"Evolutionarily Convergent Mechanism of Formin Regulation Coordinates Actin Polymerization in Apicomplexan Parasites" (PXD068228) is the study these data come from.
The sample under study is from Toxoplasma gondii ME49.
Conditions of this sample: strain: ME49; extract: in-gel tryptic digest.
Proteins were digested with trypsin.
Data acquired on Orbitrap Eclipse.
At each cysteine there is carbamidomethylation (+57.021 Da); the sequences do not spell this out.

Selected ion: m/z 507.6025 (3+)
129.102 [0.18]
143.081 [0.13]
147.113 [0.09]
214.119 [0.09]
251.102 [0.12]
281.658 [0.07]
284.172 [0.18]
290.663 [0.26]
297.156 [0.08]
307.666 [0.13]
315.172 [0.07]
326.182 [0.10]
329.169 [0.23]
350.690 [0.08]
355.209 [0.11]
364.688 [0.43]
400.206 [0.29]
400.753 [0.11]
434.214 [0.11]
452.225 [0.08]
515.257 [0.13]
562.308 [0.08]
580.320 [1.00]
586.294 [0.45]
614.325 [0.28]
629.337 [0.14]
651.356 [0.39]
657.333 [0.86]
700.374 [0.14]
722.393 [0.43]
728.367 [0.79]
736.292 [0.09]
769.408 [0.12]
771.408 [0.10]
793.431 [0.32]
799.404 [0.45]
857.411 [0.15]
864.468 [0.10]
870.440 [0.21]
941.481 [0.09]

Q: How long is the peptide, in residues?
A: 16 amino acid residues.

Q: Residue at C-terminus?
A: K = lysine.

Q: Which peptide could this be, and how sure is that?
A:
#1 GRTEAAAAAAAPQAHK	high

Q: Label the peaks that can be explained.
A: 147.113 -> y(1); 284.172 -> y(2); 355.209 -> y(3); 580.320 -> y(5); 290.663 -> y(5)++; 651.356 -> y(6); 326.182 -> y(6)++; 722.393 -> y(7); 793.431 -> y(8); 864.468 -> y(9); 515.257 -> b(5); 586.294 -> b(6); 657.333 -> b(7); 329.169 -> b(7)++; 728.367 -> b(8); 364.688 -> b(8)++; 799.404 -> b(9); 400.206 -> b(9)++; 870.440 -> b(10); 941.481 -> b(11); 129.102 -> y(1)-H2O; 629.337 -> a(7); 700.374 -> a(8); 771.408 -> a(9); 143.081 -> internal AA; 214.119 -> internal AAA; 297.156 -> internal APQ; 434.214 -> internal PQAH

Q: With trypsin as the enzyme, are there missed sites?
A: Yes: after R2 (1 in all).